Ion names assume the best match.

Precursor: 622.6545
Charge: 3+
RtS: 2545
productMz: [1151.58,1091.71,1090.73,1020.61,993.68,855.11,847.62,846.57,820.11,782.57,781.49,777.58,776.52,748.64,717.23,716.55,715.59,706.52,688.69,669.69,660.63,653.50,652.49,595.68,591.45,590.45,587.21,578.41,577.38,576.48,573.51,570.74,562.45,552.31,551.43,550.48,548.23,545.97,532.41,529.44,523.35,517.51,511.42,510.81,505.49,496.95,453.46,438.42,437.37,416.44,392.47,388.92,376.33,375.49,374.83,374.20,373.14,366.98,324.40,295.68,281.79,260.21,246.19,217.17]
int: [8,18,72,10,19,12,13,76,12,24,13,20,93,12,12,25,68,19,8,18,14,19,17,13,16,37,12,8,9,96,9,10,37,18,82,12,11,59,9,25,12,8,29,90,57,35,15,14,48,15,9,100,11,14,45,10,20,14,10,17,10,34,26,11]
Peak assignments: [(416.44, "y3 +QLR"), (529.44, "y4 +L"), (715.59, "y6 +VS"), (993.68, "y8 +FM"), (1090.73, "y9 +P"), (545.97, "y9++"), (260.21, "b4++"), (590.45, "b5 +A"), (295.68, "b5++"), (776.52, "b6 +W"), (388.92, "b6++"), (437.37, "b7++ +P"), (1020.61, "b8 +F"), (510.81, "b8++"), (1151.58, "b9 +M"), (576.48, "b9++"), (669.69, "b11++ +VS"), (660.63, "b11-H2O++"), (562.45, "a5"), (846.57, "y7 or b14++"), (591.45, "b5 13C"), (716.55, "y6 13C"), (777.58, "b6 13C"), (1091.71, "y9 13C")]
Peptide matches:
  (cam)-ARPHAWPFMVSLQLR | tentative, 45%
  ARPH(cam)AWPFMVSLQLR | doubtful, 25%
  something else | doubtful, 30%
Observed mass: 1864.942 Da

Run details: Organism: Homo sapiens. Proteolytic enzyme: trypsin. How were the spectra acquired? On LTQ Orbitrap, using CID. Low-resolution MS/MS; allow 0.5 m/z on fragment masses.